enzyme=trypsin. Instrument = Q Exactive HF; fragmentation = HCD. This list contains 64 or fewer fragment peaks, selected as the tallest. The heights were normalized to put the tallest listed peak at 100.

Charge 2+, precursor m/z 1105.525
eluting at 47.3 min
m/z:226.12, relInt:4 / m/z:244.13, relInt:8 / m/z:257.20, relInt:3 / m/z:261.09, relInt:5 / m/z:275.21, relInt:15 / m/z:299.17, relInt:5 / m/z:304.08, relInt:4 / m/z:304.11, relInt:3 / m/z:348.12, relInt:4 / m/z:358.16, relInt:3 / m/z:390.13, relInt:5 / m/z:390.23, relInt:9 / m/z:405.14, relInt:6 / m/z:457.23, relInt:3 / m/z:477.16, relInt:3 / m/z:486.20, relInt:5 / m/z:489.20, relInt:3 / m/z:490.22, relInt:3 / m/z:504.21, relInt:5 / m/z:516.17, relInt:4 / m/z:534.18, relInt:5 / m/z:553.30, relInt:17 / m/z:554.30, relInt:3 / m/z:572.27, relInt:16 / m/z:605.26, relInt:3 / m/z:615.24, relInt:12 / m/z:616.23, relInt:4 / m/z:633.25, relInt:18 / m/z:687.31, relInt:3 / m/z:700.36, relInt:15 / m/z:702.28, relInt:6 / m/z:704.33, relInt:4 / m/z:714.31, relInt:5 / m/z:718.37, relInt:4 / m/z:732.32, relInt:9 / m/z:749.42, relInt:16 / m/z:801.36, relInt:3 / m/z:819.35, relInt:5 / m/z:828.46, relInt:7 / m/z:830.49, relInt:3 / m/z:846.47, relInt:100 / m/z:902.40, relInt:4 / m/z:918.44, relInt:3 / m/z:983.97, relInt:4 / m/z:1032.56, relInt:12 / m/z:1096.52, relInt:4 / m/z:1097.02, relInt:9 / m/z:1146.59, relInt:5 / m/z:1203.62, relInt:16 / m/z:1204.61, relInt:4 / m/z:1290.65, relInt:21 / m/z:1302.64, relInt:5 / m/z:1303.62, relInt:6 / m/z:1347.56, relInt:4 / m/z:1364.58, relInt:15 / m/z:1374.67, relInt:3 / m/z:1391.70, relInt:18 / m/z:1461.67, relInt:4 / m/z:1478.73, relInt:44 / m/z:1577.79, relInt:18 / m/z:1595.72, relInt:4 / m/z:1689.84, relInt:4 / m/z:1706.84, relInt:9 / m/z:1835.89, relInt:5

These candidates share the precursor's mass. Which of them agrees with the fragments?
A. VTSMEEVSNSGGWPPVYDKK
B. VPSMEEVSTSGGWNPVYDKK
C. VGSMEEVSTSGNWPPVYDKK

Answer: C
Matching the b and y ions to the spectrum gives 8 for A, 4 for B and 22 for C.

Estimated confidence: almost certain, 99%
Explained peaks: 275.21 = y(2); 390.23 = y(3); 553.30 = y(4); 749.42 = y(6); 846.47 = y(7); 1032.56 = y(8); 1146.59 = y(9); 1203.62 = y(10); 1290.65 = y(11); 1391.70 = y(12); 1478.73 = y(13); 1577.79 = y(14); 1706.84 = y(15); 1835.89 = y(16); 918.44 = y(16)++; 983.97 = y(17)++; 244.13 = b(3); 504.21 = b(5); 633.25 = b(6); 732.32 = b(7); 819.35 = b(8); 1364.58 = b(13); 257.20 = y(2)-H2O; 828.46 = y(7)-H2O; 1374.67 = y(12)-NH3; 226.12 = b(3)-H2O; 486.20 = b(5)-H2O; 615.24 = b(6)-H2O; 714.31 = b(7)-H2O; 902.40 = b(9)-H2O; 1347.56 = b(13)-NH3; 605.26 = a(6); 704.33 = a(7); 1096.52 = parent-H2O++; 1097.02 = parent-NH3++; 261.09 = int. ME; 348.12 = int. SME; 358.16 = int. EEV; 390.13 = int. MEE; 405.14 = int. GSME; 489.20 = int. MEEV; 572.27 = int. PPVYD; 700.36 = int. PPVYDK